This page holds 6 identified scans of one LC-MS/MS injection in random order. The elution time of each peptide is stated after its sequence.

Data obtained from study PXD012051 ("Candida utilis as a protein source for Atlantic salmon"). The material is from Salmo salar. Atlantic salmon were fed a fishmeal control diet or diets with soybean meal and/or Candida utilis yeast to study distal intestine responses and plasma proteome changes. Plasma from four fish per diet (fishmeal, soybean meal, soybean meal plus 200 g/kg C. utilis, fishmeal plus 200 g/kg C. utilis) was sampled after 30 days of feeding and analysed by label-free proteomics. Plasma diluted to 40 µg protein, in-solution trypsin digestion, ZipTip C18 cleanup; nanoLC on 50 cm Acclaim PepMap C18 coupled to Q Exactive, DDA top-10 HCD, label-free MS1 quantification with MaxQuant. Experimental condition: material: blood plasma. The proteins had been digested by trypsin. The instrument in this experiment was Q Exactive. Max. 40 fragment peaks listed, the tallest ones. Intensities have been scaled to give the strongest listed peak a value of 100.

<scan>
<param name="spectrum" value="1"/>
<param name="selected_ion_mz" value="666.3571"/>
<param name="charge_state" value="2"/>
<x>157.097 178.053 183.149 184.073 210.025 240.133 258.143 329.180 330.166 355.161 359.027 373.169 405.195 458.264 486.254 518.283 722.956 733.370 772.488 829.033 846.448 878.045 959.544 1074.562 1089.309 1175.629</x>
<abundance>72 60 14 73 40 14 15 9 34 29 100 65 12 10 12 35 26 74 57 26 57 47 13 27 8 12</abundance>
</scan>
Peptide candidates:
1. [Carbamyl]-ITDLLSQLEEK [fairly confident, 90%]
Ions assigned: y(6) (733.370), b(1) (157.097), b(3) (373.169), y(7) (846.448), y(4) (518.283), internal-TDL (330.166), b(3)-H2O (355.161), y(9) (1074.562), b(2) (258.143), b(2)-H2O (240.133), y(8) (959.544), b(4) (486.254), y(3) (405.195), internal-LSQ (329.180)
tR = 151.0 min

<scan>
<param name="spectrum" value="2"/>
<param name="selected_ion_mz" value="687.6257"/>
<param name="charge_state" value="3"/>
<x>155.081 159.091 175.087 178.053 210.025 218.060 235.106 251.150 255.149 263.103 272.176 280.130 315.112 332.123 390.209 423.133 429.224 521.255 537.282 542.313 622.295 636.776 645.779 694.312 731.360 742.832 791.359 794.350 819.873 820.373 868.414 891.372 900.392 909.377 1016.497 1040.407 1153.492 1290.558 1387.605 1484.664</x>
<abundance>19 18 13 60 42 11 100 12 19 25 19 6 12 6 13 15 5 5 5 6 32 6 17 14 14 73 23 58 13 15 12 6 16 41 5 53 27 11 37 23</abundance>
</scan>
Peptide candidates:
1. DFC[Carbamidomethyl]GPPPHLMN[Deamidated]GDTMGGTR [confident, 99%]
Ions assigned: a(2) (235.106), y(14)^2 (742.832), y(8) (794.350), y(10) (1040.407), y(9) (909.377), y(13) (1387.605), y(6) (622.295), y(11) (1153.492), b(2) (263.103), y(14) (1484.664), y(15)^2 (791.359), internal-GP (155.081), y(12)^2 (645.779), b(3) (423.133), y(16)^2 isotope (820.373), y(13)^2 (694.312), y(4) (390.209), y(16)^2 (819.873), internal-C[Carbamidomethyl]GP (315.112), internal-HL (251.150), y(12) (1290.558), internal-C[Carbamidomethyl]G (218.060), y(9)-H2O (891.372), y(12)-H2O^2 (636.776), internal-PPPH (429.224), y(5) (521.255)
tR = 72.6 min

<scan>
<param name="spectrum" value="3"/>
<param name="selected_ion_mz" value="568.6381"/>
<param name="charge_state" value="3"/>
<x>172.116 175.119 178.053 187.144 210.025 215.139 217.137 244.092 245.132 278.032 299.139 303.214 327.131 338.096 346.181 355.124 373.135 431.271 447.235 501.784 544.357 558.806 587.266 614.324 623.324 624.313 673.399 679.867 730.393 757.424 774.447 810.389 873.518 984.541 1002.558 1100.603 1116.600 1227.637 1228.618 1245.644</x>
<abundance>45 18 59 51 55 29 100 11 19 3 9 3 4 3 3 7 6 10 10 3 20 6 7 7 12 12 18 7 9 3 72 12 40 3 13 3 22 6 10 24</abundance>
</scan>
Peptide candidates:
1. MITLENEVTELQKR [confident, 99%]
Ions assigned: a(2) (217.137), y(6) (774.447), internal-IT-CO (187.144), y(7) (873.518), internal-IT (215.139), y(10) (1245.644), y(9) (1116.600), y(4) (544.357), b(2) (245.132), y(1) (175.119), y(5) (673.399), y(8) (1002.558), y(10)^2 (623.324), internal-EN (244.092), y(3) (431.271), y(10)-NH3 (1228.618), y(12)^2 (730.393), y(10)-H2O^2 (614.324), y(11)^2 (679.867), internal-ENE-H2O (355.124), y(9)^2 (558.806), y(10)-H2O (1227.637), internal-ENE (373.135), b(3) (346.181), y(6)-NH3 (757.424), y(8)^2 (501.784), y(2) (303.214), y(8)-H2O (984.541)
tR = 77.1 min

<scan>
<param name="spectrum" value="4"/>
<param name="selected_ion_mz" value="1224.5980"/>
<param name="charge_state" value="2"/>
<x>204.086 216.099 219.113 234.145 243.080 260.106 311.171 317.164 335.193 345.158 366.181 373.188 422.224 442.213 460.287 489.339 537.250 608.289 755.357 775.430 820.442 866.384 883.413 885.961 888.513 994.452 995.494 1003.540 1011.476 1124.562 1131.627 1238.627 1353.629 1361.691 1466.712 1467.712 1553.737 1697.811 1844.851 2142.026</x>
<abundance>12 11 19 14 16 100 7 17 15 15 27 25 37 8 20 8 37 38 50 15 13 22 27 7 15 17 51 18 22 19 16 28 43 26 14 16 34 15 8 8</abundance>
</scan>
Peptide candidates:
1. YKM[Oxidation]QLSQSLDNLQQFADSTSK [fairly confident, 90%]
Ions assigned: y(7) (755.357), y(12) (1353.629), y(6) (608.289), y(5) (537.250), y(4) (422.224), y(14) (1553.737), y(8) (883.413), y(8)-NH3 (866.384), y(9) (1011.476), internal-FA (219.113), y(10) (1124.562), y(9)-NH3 (994.452), y(13) isotope (1467.712), y(3) (335.193), y(13) (1466.712), y(2) (234.145), internal-SQ (216.099)
tR = 103.5 min

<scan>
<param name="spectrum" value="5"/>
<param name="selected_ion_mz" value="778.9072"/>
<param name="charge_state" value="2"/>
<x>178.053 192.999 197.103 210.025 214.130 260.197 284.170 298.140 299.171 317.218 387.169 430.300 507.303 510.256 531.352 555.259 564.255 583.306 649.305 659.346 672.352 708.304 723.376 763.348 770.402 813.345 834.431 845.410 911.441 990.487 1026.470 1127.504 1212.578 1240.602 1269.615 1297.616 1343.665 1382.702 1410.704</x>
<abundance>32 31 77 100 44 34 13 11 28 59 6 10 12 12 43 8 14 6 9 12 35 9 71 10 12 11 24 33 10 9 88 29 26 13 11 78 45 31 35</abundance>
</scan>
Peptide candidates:
1. GRPPVTDGMDTLGLK [confident, 99%]
Ions assigned: b(10) (1026.470), b(13) (1297.616), b(2)-NH3 (197.103), b(7) (723.376), y(3) (317.218), y(13) (1343.665), b(2) (214.130), y(5) (531.352), y(13)^2 (672.352), b(14) (1410.704), y(2) (260.197), a(14) (1382.702), b(11) (1127.504), y(8) (834.431), b(11)^2 (564.255), b(12) (1240.602), b(5) (507.303), precursor-NH3^2 (770.402), internal-PPVTD (510.256), b(9) (911.441), y(4) (430.300), b(13)^2 (649.305), b(11)-H2O^2 (555.259)
tR = 61.3 min

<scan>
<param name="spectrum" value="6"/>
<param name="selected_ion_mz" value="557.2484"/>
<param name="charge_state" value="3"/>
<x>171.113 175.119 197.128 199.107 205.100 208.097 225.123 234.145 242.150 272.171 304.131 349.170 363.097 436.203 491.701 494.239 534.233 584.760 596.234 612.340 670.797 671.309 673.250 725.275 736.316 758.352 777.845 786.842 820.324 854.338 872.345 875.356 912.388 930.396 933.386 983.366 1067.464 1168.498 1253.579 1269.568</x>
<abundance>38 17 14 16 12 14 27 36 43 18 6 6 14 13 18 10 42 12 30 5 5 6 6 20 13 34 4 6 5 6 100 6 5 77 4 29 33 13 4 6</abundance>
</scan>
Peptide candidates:
1. PTMATTHGDYTTMSR [confident, 99%]
Ions assigned: y(8) (930.396), y(9)^2 (534.233), a(2) (171.113), y(6) (758.352), y(9) (1067.464), y(1) (175.119), b(2) (199.107), y(13)^2 (736.316), y(10) (1168.498), y(10)^2 (584.760), y(4) (494.239), y(11) (1269.568), internal-TMA (304.131), y(14)^2 (786.842), y(12)^2 (670.797), b(9) (912.388), y(14)-H2O^2 (777.845)
tR = 35.4 min